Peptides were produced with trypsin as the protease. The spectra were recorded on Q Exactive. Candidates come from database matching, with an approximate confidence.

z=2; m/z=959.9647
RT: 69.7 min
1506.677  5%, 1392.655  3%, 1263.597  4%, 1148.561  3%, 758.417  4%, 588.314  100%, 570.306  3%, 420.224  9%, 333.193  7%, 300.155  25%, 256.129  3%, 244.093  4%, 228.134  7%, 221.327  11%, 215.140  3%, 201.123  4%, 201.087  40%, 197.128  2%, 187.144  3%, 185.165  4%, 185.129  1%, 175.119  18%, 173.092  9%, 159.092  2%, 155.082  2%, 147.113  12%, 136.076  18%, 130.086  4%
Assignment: AEVLNEDFENGIPASWK
How sure: 0.99
Other possibilities: none found
Chemical formula: C86H127N21O29 | Explained intensity: 79% | Bonds covered: 11 of 16 | Measured neutral mass: 1917.915 Da | Order not fixed by the main ion series: A1-E2, F8-N10, G11-I12, P13-A14
Ion assignments:
- 588.31: y5
- 201.09: b2
- 300.16: b3
- 147.11: y1
- 420.22: y3
- 173.09: a2
- 228.13: internal LN
- 333.19: y2
- 1506.68: y13
- 130.09: y1-NH3
- 1263.60: y11
- 758.42: y7
- 244.09: internal NE
- 570.31: y5-H2O
- 1148.56: y10
- 1392.66: y12
- 256.13: internal PAS
- 159.09: W immonium